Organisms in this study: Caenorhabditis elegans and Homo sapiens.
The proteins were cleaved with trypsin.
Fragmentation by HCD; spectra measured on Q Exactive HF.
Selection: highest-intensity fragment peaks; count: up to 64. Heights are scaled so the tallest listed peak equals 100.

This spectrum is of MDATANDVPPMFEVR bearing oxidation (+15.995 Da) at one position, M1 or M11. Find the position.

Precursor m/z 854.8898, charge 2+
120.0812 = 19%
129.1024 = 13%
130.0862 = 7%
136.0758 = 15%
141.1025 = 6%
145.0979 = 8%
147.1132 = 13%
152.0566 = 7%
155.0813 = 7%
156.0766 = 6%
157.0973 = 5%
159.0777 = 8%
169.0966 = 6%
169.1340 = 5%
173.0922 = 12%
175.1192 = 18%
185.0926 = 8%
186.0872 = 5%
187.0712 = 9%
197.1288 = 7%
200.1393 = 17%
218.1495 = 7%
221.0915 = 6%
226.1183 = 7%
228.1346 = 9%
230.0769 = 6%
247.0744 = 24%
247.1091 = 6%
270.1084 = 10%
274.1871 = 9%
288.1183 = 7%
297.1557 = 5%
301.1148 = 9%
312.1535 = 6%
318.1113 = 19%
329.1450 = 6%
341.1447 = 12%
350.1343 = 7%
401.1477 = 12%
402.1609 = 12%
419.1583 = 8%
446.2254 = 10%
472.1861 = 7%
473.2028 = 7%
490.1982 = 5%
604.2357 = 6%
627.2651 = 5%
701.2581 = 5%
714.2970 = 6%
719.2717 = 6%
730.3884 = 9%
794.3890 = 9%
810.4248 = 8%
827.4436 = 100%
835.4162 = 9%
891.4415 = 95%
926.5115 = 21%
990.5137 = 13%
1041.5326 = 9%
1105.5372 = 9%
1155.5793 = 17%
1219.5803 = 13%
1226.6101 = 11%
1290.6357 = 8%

M11 accounts for b2+ at 247.0744, b3+ at 318.1113 and y7+ at 891.4415, which M1 cannot do. The modification sits at M11, so the peptide is MDATANDVPPM(ox)FEVR.

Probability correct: 99%
Peak annotations:
827.44	y7-CH4SO+
891.44	y7+
247.07	b2+
926.51	y8-CH4SO+
120.08	immonium F
318.11	b3+
175.12	y1+
1155.58	y10-CH4SO+
1219.58	y10+
990.51	y8+
401.15	b4-H2O+
402.16	int. TAND
270.11	int. DAT-H2O
446.23	y7++
1105.54	y9+
274.19	y2+
1041.53	y9-CH4SO+
730.39	y6-CH4SO+
794.39	y6+
301.11	int. AND
419.16	b4+
1290.64	y11+
472.19	b5-H2O+
288.12	int. DAT
604.24	b6+
312.15	int. DVP
719.27	b7+
329.15	int. NDV
701.26	b7-H2O+
490.20	b5+